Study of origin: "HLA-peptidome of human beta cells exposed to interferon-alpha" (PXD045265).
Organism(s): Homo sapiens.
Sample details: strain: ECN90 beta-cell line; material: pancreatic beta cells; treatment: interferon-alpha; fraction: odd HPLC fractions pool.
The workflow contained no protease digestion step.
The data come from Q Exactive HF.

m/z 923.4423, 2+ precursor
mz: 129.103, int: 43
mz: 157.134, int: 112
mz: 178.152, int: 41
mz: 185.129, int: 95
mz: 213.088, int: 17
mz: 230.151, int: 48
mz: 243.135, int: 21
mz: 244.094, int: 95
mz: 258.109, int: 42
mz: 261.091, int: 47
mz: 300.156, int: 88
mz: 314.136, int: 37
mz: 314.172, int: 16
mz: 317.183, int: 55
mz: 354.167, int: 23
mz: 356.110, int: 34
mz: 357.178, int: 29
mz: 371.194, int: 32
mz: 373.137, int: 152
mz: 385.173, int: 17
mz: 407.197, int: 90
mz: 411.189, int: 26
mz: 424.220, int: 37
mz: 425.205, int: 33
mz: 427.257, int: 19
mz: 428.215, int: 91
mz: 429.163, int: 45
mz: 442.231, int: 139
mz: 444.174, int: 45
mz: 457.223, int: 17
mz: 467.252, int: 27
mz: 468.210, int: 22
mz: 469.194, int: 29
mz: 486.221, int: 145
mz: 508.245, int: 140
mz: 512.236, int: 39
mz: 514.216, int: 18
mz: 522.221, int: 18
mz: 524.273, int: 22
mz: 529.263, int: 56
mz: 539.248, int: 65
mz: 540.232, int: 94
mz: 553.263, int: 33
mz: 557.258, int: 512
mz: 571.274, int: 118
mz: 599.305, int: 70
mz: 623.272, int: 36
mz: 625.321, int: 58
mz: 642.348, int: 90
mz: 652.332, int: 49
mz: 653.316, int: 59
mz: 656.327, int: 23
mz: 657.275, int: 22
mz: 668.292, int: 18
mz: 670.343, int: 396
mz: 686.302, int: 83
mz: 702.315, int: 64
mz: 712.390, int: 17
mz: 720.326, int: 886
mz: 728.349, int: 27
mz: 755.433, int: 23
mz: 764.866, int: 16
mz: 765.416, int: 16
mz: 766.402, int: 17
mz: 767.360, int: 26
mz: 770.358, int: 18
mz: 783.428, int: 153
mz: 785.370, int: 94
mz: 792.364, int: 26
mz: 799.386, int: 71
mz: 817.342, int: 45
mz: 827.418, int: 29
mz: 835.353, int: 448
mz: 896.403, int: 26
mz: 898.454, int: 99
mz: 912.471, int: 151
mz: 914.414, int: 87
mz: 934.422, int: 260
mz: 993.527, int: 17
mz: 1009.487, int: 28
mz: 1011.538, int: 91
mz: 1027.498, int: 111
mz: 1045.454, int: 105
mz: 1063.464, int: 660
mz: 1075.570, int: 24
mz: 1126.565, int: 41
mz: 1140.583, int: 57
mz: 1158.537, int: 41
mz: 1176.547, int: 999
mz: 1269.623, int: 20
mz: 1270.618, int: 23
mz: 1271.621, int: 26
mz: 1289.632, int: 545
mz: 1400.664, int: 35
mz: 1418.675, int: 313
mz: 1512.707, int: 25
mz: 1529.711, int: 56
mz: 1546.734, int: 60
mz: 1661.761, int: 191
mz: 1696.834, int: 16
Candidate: ALDQEIIEVDPDTKEM (firm)
Modified residues: none
Elemental formula: C78H128N18O31S
Mass error: -0.7 ppm
Share of listed intensity explained: 83%
Organism: Homo sapiens
Measured neutral mass: 1844.870 Da
Annotation:
* 157.13 = a2
* 185.13 = b2
* 213.09 = internal DP
* 230.15 = internal TK
* 243.14 = internal EI
* 244.09 = internal DQ
* 258.11 = internal QE
* 261.09 = y2-H2O
* 300.16 = b3
* 314.14 = internal PDT
* 357.18 = internal LDQ
* 371.19 = internal QEI
* 373.14 = internal DQE
* 407.20 = y3
* 411.19 = b4-NH3
* 428.22 = b4
* 429.16 = internal DPDT
* 442.23 = internal PDTK
* 486.22 = internal LDQE
* 508.25 = y4
* 529.26 = a5
* 539.25 = b5-H2O
* 540.23 = b5-NH3
* 557.26 = b5
* 571.27 = internal PDTKE
* 623.27 = y5
* 642.35 = a6
* 652.33 = b6-H2O
* 653.32 = b6-NH3
* 670.34 = b6
* 702.32 = y6-H2O
* 720.33 = y6
* 755.43 = a7
* 764.87 = y13-H2O++
* 765.42 = b7-H2O
* 766.40 = b7-NH3
* 783.43 = b7
* 817.34 = y7-H2O
* 835.35 = y7
* 912.47 = b8
* 934.42 = y8
* 993.53 = b9-H2O
* 1011.54 = b9
* 1045.45 = y9-H2O
* 1063.46 = y9
* 1126.57 = b10
* 1158.54 = y10-H2O
* 1176.55 = y10
* 1271.62 = y11-H2O
* 1289.63 = y11
* 1400.66 = y12-H2O
* 1418.68 = y12
* 1529.71 = y13-NH3
* 1546.73 = y13
* 1661.76 = y14
* 1696.83 = b15